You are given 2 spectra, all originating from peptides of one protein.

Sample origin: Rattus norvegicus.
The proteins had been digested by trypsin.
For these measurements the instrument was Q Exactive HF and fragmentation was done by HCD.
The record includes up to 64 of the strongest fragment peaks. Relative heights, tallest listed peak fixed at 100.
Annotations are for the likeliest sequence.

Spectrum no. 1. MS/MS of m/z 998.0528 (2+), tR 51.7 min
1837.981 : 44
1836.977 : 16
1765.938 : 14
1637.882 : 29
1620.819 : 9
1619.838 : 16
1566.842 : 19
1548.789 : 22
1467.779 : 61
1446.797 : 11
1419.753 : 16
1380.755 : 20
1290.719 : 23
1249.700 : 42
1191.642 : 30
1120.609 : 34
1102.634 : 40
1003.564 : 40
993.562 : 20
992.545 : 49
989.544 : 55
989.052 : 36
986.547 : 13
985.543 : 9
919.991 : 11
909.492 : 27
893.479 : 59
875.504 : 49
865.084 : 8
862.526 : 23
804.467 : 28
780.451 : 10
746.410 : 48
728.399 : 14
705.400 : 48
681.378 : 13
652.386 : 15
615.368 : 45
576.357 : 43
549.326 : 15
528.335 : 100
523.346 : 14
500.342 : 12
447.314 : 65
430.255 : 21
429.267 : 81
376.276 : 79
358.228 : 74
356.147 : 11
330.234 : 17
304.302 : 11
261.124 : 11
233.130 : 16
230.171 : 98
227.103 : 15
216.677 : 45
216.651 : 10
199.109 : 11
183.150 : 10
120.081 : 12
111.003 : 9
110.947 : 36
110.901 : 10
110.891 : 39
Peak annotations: 376.276 [y(1) +K[+229.1629]]; 447.314 [y(2) +A]; 576.357 [y(3) +E]; 705.400 [y(4) +E]; 804.467 [y(5) +V]; 875.504 [y(6) +A]; 1003.564 [y(7) +Q]; 1102.634 [y(8) +V]; 1249.700 [y(9) +F]; 1380.755 [y(10) +M]; 1467.779 [y(11) +S]; 1566.842 [y(12) +V]; 1637.882 [y(13) +A]; 358.228 [b(1) +[+229.1629]-Q]; 429.267 [b(2) +A]; 528.335 [b(3) +V]; 615.368 [b(4) +S]; 746.410 [b(5) +M]; 893.479 [b(6) +F]; 992.545 [b(7) +V]; 1120.609 [b(8) +Q]; 1191.642 [b(9) +A]; 1290.719 [b(10) +V]; 1419.753 [b(11) +E]; 1548.789 [b(12) +E]; 1619.838 [b(13) +A]; 985.543 [y(7)-H2O]; 986.547 [y(7)-NH3]; 728.399 [b(5)-H2O]; 330.234 [a(1)]; 500.342 [a(3)]; 989.052 [precursor-H2O^2]; 989.544 [precursor-NH3^2]; 120.081 [imm. F]; 230.171 [cleaved tag]
Candidate: [+229.1629]-QAVSMFVQAVEEAK[+229.1629] - 99%

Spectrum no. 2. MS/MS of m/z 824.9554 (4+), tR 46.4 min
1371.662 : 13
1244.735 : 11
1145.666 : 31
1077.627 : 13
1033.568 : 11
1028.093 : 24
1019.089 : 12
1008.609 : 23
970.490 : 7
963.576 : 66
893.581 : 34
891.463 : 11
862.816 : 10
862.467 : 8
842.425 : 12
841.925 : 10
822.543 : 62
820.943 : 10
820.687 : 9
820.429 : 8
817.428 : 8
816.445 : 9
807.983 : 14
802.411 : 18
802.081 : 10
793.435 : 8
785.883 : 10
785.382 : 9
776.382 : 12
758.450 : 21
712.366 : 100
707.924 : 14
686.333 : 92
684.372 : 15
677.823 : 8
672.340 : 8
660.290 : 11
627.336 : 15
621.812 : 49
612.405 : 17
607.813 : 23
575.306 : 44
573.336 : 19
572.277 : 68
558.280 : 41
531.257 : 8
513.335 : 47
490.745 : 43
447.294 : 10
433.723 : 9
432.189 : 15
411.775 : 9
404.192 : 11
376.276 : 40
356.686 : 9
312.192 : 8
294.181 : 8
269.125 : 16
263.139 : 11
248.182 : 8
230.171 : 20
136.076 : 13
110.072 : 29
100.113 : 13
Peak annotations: 376.276 [y(1) +K[+229.1629]]; 513.335 [y(2) +H]; 612.405 [y(3) +V]; 822.543 [y(5) +PI]; 411.775 [y(5)^2]; 893.581 [y(6) +A]; 447.294 [y(6)^2]; 1008.609 [y(7) +D]; 1145.666 [y(8) +H]; 573.336 [y(8)^2]; 1244.735 [y(9) +V]; 707.924 [y(11)^2 +GL]; 758.450 [y(12)^2 +T]; 807.983 [y(13)^2 +V]; 963.576 [y(16)^2 +PTI]; 1028.093 [y(17)^2 +E]; 1077.627 [y(18)^2 +V]; 575.306 [b(3) +[+229.1629]-VMD]; 712.366 [b(4) +H]; 356.686 [b(4)^2]; 433.723 [b(6)^2 +PG]; 490.745 [b(7)^2 +N]; 572.277 [b(8)^2 +Y]; 621.812 [b(9)^2 +V]; 1371.662 [b(10) +E]; 686.333 [b(10)^2]; 785.382 [b(12)^2 +PT]; 841.925 [b(13)^2 +I]; 891.463 [b(14)^2 +V]; 970.490 [b(16)^2 +TG]; 802.081 [b(20)^3]; 1019.089 [y(17)-H2O^2]; 677.823 [b(10)-NH3^2]; 776.382 [b(12)-H2O^2]; 684.372 [a(4)]; 263.139 [internal YV]; 269.125 [internal PGN]; 294.181 [internal PTI-H2O]; 312.192 [internal PTI]; 432.189 [internal PGNY]; 531.257 [internal PGNYV]; 110.072 [imm. H]; 136.076 [imm. Y]; 230.171 [cleaved tag]; 785.883 [b(12)^2 iso1]; 802.411 [b(20)^3 iso1]; 842.425 [b(13)^2 iso1]
Candidate: [+229.1629]-VMDHPGNYVEPTIVTGLVHDAPIVHK[+229.1629] - 99%

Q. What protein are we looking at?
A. Alpha-aminoadipic semialdehyde dehydrogenase (Aldh7a1, Q64057).

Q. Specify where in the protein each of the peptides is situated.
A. QAVSMFVQAVEEAK (376-389), VMDHPGNYVEPTIVTGLVHDAPIVHK (401-426).

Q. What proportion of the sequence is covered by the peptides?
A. A total of 40 of 539 residues (7%).